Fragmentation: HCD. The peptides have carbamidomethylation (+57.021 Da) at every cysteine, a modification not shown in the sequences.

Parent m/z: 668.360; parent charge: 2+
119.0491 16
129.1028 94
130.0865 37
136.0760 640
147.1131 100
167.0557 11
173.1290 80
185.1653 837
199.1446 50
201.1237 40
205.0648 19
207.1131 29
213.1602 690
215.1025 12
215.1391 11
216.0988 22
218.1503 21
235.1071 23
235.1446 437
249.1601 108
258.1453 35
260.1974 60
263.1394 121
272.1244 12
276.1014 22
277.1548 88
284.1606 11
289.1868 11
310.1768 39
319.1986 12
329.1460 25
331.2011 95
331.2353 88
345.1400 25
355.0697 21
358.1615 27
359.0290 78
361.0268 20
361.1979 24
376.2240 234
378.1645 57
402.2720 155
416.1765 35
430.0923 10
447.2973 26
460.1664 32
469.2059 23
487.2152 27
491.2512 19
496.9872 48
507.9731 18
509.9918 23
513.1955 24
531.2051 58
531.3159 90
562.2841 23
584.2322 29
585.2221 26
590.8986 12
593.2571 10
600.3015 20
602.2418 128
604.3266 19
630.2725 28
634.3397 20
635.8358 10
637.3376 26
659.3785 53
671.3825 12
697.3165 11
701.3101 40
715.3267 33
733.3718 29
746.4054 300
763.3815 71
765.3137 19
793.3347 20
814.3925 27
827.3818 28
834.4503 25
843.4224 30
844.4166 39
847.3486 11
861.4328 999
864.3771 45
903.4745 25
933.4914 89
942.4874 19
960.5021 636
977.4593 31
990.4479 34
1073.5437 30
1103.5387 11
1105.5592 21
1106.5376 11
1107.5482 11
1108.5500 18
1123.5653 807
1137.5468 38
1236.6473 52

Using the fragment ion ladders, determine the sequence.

Precursor at m/z 668.360 and 2+, hence neutral mass 1334.705 Da.

Stepping through the y ions from the C-terminus, beginning from water plus a proton (19.018):
y1 147.1131: +128.0953 = K
y2 260.1974: +113.0843 = L/I
y3 331.2353: +71.0379 = A
y4 402.2720: +71.0367 = A
y5 531.3159: +129.0439 = E
y6 659.3785: +128.0626 = Q
y7 746.4054: +87.0269 = S
y8 861.4328: +115.0274 = D
y9 960.5021: +99.0693 = V
y10 1123.5653: +163.0632 = Y
y11 1236.6473: +113.0820 = L/I
Spacing between the final y ion and MH+: 99.07 = V

b-ion series, N-terminus onward, starting at 1.007 (a proton):
b2 213.1602: +212.1529 = a gap, perhaps L/I + V
b3 376.2240: +163.0638 = Y

Matched peptide: VLYVDSQEAALK. Calculated mass: 1334.708 Da. These steps cannot tell L from I.

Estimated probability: 0.90
Labelled peaks: y8 at 861.4328 | a2 at 185.1653 | y10 at 1123.5653 | b2 at 213.1602 | imm. Y at 136.0760 | y9 at 960.5021 | int(YV-CO) at 235.1446 | y7 at 746.4054 | b3 at 376.2240 | y4 at 402.2720 | int(YV) at 263.1394 | int(LY-CO) at 249.1601 | y1 at 147.1131 | y1-H2O at 129.1028 | y5 at 531.3159 | int(LY) at 277.1548 | y3 at 331.2353 | y2 at 260.1974 | int(YVD) at 378.1645 | y6 at 659.3785 | y11 at 1236.6473 | y1-NH3 at 130.0865 | int(SQEA) at 416.1765 | int(DSQE) at 460.1664 | y8-H2O at 843.4224 | int(QEA) at 329.1460 | int(SQE) at 345.1400 | y10²⁺ at 562.2841 | int(SQ) at 216.0988 | y10-H2O at 1105.5592 | int(LYVD) at 491.2512 | y9-H2O at 942.4874 | int(VD) at 215.1025 | int(EAA) at 272.1244 | y10-NH3 iso1 at 1107.5482 | y10-NH3 at 1106.5376